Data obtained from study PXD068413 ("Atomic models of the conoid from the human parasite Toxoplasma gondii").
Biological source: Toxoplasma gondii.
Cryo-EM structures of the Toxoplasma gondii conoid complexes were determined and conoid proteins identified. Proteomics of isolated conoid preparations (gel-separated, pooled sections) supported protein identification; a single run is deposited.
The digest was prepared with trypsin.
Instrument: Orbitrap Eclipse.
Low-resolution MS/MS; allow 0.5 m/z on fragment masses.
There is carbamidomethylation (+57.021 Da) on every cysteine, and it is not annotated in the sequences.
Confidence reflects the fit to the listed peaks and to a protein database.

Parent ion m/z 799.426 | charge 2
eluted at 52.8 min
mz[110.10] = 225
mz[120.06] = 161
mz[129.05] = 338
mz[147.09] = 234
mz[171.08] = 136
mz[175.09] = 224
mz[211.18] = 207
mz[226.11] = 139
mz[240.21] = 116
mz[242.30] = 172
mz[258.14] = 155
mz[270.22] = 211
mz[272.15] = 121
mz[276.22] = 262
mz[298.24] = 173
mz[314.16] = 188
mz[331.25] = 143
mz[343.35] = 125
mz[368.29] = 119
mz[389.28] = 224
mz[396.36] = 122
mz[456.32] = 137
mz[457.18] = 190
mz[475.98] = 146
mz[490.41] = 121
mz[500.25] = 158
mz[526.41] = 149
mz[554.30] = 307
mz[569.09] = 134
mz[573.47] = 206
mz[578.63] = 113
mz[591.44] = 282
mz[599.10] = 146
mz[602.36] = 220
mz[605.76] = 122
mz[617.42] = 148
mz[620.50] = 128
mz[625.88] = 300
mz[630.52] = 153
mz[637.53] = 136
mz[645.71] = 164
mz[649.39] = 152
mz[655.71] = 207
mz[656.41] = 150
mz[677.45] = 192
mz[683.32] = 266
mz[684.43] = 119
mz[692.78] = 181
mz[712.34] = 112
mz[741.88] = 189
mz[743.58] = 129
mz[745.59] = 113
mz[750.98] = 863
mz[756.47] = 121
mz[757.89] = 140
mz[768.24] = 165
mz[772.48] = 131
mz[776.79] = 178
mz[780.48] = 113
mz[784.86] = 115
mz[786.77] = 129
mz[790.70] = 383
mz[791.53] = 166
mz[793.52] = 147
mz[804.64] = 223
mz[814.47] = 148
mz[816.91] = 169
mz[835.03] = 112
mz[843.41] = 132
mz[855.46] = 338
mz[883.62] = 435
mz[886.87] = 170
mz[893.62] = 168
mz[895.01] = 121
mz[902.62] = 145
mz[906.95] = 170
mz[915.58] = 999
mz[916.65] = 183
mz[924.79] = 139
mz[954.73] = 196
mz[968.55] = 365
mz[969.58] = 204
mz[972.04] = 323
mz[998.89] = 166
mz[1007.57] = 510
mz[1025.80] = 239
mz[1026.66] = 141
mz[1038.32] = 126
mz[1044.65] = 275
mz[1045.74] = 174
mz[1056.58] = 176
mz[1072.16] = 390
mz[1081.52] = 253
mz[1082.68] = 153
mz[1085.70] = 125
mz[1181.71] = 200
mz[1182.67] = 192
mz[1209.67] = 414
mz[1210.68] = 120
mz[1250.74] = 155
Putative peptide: SSLEHETALLQIEK (prob. 99%)
PTMs: none
Share of listed intensity explained: 35%
Cleavages seen: 10 of 13
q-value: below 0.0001
Source protein: PH domain-containing protein (TGME49_208340, S8GKP6)
Residues: 800-813
Species: Toxoplasma gondii
Order taken from the database: L3-E4, E13-K14
Peak identities: 915.58 = y8, 1209.67 = b11, 790.70 = parent-H2O 2+, 968.55 = b9, 129.05 = y1-H2O, 855.46 = b8, 554.30 = b5, 591.44 = y10 2+, 1044.65 = y9, 683.32 = b6, 276.22 = y2, 1081.52 = b10, 147.09 = a2 or y1, 110.10 = immonium H, 389.28 = y3, 175.09 = b2, 270.22 = b3-H2O, 969.58 = b9 isotope, 1181.71 = y10, 916.65 = y8 isotope, 1045.74 = y9 isotope, 1082.68 = b10 isotope, 630.52 = y5, 814.47 = y7, 743.58 = y6, 1210.68 = b11 isotope, 684.43 = b6 isotope